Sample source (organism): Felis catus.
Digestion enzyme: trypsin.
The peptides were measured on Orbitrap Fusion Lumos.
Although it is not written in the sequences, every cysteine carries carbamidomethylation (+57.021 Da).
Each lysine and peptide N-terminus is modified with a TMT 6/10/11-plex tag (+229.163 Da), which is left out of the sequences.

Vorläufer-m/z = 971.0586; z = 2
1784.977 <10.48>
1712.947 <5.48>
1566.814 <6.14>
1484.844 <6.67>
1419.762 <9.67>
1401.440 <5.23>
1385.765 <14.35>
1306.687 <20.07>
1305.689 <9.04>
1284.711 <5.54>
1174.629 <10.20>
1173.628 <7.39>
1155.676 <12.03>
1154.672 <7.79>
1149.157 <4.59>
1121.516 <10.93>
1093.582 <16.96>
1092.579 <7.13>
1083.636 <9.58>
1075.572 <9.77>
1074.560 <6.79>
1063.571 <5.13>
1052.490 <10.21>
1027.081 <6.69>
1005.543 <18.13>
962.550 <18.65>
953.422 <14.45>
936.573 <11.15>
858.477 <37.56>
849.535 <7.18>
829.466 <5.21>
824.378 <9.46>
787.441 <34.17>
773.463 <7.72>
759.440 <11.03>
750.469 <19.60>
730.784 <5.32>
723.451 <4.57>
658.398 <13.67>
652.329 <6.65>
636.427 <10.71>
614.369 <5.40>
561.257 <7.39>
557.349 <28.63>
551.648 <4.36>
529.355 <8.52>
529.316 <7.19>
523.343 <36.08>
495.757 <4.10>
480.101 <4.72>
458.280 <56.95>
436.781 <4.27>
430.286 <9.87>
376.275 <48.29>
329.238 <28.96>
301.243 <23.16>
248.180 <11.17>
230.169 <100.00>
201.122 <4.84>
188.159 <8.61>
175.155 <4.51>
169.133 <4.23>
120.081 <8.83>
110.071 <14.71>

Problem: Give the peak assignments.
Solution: {"y1 +K": 376.275, "y2 +F": 523.343, "y3 +I": 636.427, "y4 +N": 750.469, "y5 +V": 849.535, "y6 +S": 936.573, "y7 +F": 1083.636, "y8 +A": 1154.672, "b1 +V": 329.238, "b2 +E": 458.280, "b3 +V": 557.349, "b4 +T": 658.398, "b5 +E": 787.441, "b6 +A": 858.477, "b7 +F": 1005.543, "b8 +S": 1092.579, "b10 +VN": 1305.689, "b8-H2O": 1074.560, "b9-H2O": 1173.628, "a1": 301.243, "a2": 430.286, "a3": 529.355, "a5": 759.440, "precursor-NH3(2+)": 962.550, "internal VT": 201.122, "immonium F": 120.081, "intact tag": 230.169, "b9-H2O M+1": 1174.629}

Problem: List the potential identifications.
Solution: VEVTEAFSVNIFK (0.99)

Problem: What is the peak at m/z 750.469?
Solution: m/z 750.469 is identified as y4, representing the last 4 residues (NIFK), charge 1+.

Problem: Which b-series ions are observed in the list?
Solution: b1, b2, b3, b4, b5, b6, b7, b8 and b10.

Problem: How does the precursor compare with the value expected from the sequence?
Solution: Calc. m/z 971.0585, error +0.1 ppm.